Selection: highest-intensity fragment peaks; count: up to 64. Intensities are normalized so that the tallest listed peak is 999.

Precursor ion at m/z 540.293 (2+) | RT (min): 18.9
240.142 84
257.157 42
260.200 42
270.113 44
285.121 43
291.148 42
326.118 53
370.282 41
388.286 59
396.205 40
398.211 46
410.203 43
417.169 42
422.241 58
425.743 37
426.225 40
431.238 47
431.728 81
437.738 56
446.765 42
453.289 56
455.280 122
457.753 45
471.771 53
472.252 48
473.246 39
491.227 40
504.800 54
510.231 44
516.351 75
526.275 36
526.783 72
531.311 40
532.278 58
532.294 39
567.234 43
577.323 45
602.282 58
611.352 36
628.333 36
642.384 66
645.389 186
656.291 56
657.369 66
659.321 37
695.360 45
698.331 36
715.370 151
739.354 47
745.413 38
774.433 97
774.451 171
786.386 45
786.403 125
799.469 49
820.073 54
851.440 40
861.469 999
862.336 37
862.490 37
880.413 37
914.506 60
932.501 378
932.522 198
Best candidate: FASEEQKIK
P(correct): 99%
Modified residues: none
Neutral mass: 1078.571 Da
Peak assignments: 260.200 [y2], 370.282 [y3-H2O], 388.286 [y3], 417.169 [b4-H2O], 431.238 [y7^2], 457.753 [y8-H2O^2], 516.351 [y4], 645.389 [y5], 774.433 [y6], 861.469 [y7], 914.506 [y8-H2O], 932.501 [y8]

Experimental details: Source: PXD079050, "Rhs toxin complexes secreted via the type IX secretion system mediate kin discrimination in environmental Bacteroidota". The sample is from Chryseobacterium nematophagum. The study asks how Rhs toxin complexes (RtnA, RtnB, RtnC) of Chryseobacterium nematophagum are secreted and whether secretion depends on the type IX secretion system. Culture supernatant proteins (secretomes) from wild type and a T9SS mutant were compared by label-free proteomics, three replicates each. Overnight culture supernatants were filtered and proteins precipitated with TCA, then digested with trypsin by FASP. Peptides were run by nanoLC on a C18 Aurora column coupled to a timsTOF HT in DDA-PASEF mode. Conditions of this sample: material: culture supernatant (secreted proteins); genotype: wild type; time: overnight culture; extract: TCA precipitation. Enzymatic digestion was performed using trypsin. Mass spectrometer used: timsTOF HT.